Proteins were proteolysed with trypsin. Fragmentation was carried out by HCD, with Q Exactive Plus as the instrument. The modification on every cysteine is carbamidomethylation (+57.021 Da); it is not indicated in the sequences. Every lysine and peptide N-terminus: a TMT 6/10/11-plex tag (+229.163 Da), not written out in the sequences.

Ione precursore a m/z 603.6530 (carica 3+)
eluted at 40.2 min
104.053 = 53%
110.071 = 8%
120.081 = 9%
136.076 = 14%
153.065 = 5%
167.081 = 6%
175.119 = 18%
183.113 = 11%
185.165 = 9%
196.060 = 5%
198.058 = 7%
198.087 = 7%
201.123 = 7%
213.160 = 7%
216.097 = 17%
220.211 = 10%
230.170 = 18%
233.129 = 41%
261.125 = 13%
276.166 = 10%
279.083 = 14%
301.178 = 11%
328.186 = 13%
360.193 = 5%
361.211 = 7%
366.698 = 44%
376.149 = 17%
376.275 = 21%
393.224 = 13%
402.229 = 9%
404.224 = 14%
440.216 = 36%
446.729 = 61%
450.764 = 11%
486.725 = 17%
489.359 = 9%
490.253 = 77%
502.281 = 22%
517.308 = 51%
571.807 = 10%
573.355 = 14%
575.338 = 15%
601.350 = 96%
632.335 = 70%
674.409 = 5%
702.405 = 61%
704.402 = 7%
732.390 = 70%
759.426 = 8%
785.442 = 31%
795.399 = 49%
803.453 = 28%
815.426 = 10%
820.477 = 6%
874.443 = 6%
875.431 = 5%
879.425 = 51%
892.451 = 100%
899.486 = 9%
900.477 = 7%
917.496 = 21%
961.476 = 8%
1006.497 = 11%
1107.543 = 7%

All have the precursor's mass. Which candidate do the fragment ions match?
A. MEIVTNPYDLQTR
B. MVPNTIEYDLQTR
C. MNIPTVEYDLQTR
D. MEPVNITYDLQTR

Answer: A (MEIVTNPYDLQTR). b and y ions that find a matching peak: 15 for A, 7 for B, 7 for C and 8 for D.

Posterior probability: 0.99
Fragment matches:
imm. M 104.053
imm. Y 136.076
y1 175.119
int(VT-H2O) 183.113
int(IV-CO) 185.165
int(TN-H2O) 198.087
int(VT) 201.123
int(IV) 213.160
int(TN) 216.097
intact tag 230.170
int(PY-CO) 233.129
int(PY) 261.125
y2 276.166
b1 361.211
int(PYD) 376.149
y3 404.224
y7²⁺ 446.729
b2 490.253
y4 517.308
a3 575.338
y5 632.335
a4 674.409
b4 702.405
b5-H2O 785.442
y6 795.399
b5 803.453
y7-H2O 874.443
y7-NH3 875.431
y7 892.451
b6-H2O 899.486
b6-NH3 900.477
b6 917.496
y8 1006.497
y9 1107.543